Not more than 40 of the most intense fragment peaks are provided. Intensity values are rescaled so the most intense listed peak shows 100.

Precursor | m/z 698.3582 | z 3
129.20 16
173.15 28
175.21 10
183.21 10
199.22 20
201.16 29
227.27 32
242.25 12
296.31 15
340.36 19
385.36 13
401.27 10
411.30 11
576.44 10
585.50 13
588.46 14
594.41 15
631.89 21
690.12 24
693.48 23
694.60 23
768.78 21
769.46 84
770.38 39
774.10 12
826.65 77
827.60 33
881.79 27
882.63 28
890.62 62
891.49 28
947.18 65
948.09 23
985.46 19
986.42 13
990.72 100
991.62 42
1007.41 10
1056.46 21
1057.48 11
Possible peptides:
1. ISLQDYEGLHYDKDKLR, almost certain
PTMs: none
Molecular formula: C93H145N25O30
Calculated mass: 2092.0589 Da
Explained intensity: 43%
Protein match: Diacylglycerol kinase iota (Dgki, D3YWQ0)
Organism: Mus musculus
Measured neutral mass: 2092.053 Da
Annotated peaks:
129.20 16 unassigned
173.15 28 a2
175.21 10 y1
183.21 10 b2-18
199.22 20 unassigned
201.16 29 b2
227.27 32 unassigned
242.25 12 unassigned
296.31 15 b3-18
340.36 19 unassigned
385.36 13 unassigned
401.27 10 unassigned
411.30 11 unassigned
576.44 10 unassigned
585.50 13 y9-18^2+
588.46 14 unassigned
594.41 15 y9^2+
631.89 21 y15^3+
690.12 24 unassigned
693.48 23 unassigned
694.60 23 unassigned
768.78 21 y12^2+
769.46 84 unassigned
770.38 39 unassigned
774.10 12 unassigned
826.65 77 y13^2+
827.60 33 unassigned
881.79 27 unassigned
882.63 28 unassigned
890.62 62 y14^2+
891.49 28 unassigned
947.18 65 y15^2+
948.09 23 unassigned
985.46 19 unassigned
986.42 13 unassigned
990.72 100 y16^2+
991.62 42 unassigned
1007.41 10 unassigned
1056.46 21 unassigned
1057.48 11 unassigned

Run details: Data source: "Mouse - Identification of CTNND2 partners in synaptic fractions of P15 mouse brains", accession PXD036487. Species sampled: Mus musculus. The study seeks binding partners of the synaptic protein CTNND2 (delta-catenin) in developing synapses. Synaptic membrane fractions from postnatal day 15 mouse brains were immunoprecipitated with an anti-CTNND2 antibody or control rabbit IgG, and the bound proteins were identified by LC-MS/MS. Experimental condition: strain: Swiss; material: brain synaptic membrane fraction; time: postnatal day 15. Protease used: trypsin. Spectra from Orbitrap Fusion, fragmentation method HCD. Fragment m/z values are accurate only to about 0.5.